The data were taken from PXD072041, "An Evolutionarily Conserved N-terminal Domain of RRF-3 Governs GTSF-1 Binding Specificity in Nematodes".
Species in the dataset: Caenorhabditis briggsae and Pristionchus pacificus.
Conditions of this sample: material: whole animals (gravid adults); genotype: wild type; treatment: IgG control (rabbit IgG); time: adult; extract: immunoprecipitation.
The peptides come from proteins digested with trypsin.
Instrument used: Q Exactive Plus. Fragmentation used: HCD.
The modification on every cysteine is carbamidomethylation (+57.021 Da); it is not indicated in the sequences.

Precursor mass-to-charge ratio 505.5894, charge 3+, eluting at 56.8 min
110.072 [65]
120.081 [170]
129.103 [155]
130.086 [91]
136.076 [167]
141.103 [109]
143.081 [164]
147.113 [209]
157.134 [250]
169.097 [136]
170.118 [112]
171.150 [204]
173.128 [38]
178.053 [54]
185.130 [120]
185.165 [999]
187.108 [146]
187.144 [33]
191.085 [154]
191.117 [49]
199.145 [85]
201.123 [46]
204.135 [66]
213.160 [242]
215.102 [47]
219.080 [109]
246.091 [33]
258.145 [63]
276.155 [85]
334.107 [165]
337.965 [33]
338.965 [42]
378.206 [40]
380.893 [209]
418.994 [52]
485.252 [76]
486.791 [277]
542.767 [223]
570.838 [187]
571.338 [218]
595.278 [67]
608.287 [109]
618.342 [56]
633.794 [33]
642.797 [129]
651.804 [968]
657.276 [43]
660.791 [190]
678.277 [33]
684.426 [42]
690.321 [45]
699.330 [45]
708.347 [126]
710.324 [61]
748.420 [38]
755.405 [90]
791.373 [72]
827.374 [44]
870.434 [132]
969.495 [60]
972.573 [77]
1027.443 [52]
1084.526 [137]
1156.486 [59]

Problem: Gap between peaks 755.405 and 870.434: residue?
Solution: Gap of 115.029 observed, consistent with residue mass 115.027 for aspartate (D).

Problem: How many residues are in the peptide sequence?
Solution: 13 residues long.

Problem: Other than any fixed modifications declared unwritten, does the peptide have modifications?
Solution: No modification to report.

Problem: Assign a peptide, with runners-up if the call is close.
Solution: VISMDVDHTQLEK - 99%

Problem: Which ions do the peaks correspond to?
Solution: 110.072 [Imm-H], 129.103 [y1-H2O], 130.086 [y1-NH3], 147.113 [y1], 173.128 [internal IS-CO], 185.165 [a2], 187.108 [internal DV-CO], 191.085 [internal SM-CO], 201.123 [internal IS], 213.160 [b2], 215.102 [internal DV], 219.080 [internal SM], 258.145 [y2-H2O], 276.155 [y2], 334.107 [internal SMD], 378.206 [y6++], 485.252 [y8++], 542.767 [y9++], 608.287 [y10++], 618.342 [y5], 642.797 [y11-H2O++], 651.804 [y11++], 708.347 [y12++], 755.405 [y6], 870.434 [y7], 969.495 [y8], 1084.526 [y9]

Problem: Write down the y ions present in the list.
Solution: y1, y2, y5, y6, y7, y8, y9, y10, y11 and y12.

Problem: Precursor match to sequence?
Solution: m/z calculated: 505.5888. Resulting error: +1.1 ppm.